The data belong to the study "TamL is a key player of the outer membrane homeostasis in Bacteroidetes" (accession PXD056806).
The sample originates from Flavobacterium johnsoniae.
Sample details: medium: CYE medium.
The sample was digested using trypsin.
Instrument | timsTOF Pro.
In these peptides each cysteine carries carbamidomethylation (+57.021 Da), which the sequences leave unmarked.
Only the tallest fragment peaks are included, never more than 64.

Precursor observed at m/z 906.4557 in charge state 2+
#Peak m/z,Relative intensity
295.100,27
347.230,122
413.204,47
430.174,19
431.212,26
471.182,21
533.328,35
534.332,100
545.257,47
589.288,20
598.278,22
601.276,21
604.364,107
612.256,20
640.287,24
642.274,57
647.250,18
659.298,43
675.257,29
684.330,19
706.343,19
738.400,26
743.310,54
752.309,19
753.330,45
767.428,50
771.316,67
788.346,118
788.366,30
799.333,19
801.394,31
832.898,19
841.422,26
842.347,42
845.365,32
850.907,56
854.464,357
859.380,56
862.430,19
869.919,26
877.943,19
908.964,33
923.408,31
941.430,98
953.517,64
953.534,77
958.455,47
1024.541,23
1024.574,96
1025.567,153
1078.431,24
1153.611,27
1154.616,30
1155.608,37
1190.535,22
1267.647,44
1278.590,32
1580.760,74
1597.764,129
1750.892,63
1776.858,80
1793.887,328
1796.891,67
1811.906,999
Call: ITSENNEAVSYASVSIK
Confidence in the match: 99%
Mods: none
Molecular formula: C77H126N20O30
Precursor error: +1.1 ppm
Intensity explained: 62%
Backbone bonds with an ion: 11 of 16
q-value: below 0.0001
Protein match: Iron complex outermembrane recepter protein (SAMN05444388_11214, A0A1M5TRN1)
Protein positions: 27-43
Species: Flavobacterium johnsoniae
Measured neutral mass: 1810.897 Da
Stretches of unproven order: I1-T2, S3-E4, S13-V14, S15-K17
Identified fragments:
347.230 y3
413.204 b4-H2O
431.212 b4
533.328 y5
545.257 b5
604.364 y6
642.274 b6-NH3
659.298 b6
767.428 y7
771.316 b7-NH3
788.346 b7
842.347 b8-NH3
854.464 y8
859.380 b8
941.430 b9-NH3
953.534 y9
958.455 b9
1024.574 y10
1153.611 y11
1154.616 y11 isotope
1190.535 b11-H2O
1267.647 y12
1580.760 y15-NH3
1597.764 y15
1811.906 prec